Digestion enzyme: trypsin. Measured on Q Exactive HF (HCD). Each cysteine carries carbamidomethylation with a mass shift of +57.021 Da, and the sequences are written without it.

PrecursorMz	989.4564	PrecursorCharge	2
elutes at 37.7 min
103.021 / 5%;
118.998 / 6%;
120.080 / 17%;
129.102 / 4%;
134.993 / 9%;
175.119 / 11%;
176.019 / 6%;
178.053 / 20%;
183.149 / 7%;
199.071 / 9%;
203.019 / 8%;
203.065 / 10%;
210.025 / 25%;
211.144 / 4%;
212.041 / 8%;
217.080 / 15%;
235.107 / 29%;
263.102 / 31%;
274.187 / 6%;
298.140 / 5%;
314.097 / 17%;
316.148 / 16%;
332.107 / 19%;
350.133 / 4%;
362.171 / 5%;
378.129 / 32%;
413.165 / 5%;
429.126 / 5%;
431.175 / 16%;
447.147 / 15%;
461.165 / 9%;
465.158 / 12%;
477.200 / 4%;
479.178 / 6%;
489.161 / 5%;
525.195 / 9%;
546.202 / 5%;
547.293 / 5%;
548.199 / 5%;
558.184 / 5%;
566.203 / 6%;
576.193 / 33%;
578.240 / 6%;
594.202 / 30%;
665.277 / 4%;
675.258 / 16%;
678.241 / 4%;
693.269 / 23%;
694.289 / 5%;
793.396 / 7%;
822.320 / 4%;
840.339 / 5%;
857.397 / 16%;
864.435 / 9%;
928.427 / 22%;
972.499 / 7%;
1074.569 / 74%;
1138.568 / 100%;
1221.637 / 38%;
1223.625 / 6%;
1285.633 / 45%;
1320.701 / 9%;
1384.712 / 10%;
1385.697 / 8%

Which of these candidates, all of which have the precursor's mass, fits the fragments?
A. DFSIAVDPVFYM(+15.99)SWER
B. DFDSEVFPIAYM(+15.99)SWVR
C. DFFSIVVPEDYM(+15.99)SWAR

B: DFDSEVFPIAYM(+15.99)SWVR. The b and y ions that match come to 3 for A, 14 for B and 2 for C.

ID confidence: 99%
Explained peaks:
| m/z | ion |
|---|---|
| 1138.57 | y9 |
| 1074.57 | y9-CH4SO |
| 1285.63 | y10 |
| 1221.64 | y10-CH4SO |
| 576.19 | b5-H2O |
| 378.13 | b3 |
| 263.10 | b2 |
| 594.20 | b5 |
| 235.11 | a2 |
| 693.27 | b6 |
| 928.43 | y7 |
| 332.11 | int(DSE) |
| 120.08 | imm F |
| 314.10 | int(DSE-H2O) |
| 675.26 | b6-H2O |
| 316.15 | int(SEV) |
| 431.18 | int(DSEV) |
| 857.40 | y6 |
| 217.08 | int(SE) |
| 447.15 | b4-H2O |
| 465.16 | b4 |
| 175.12 | y1 |
| 1384.71 | y11 |
| 203.07 | int(DS) |
| 864.44 | y7-CH4SO |
| 199.07 | int(SE-H2O) |
| 1320.70 | y11-CH4SO |
| 183.15 | int(PI-CO) |
| 793.40 | y6-CH4SO |
| 479.18 | int(FDSE) |
| 274.19 | y2 |
| 298.14 | int(SEV-H2O) |
| 840.34 | b7 |
| 547.29 | y4 |
| 350.13 | a3 |
| 211.14 | int(PI) |
| 822.32 | b7-H2O |
| 665.28 | a6 |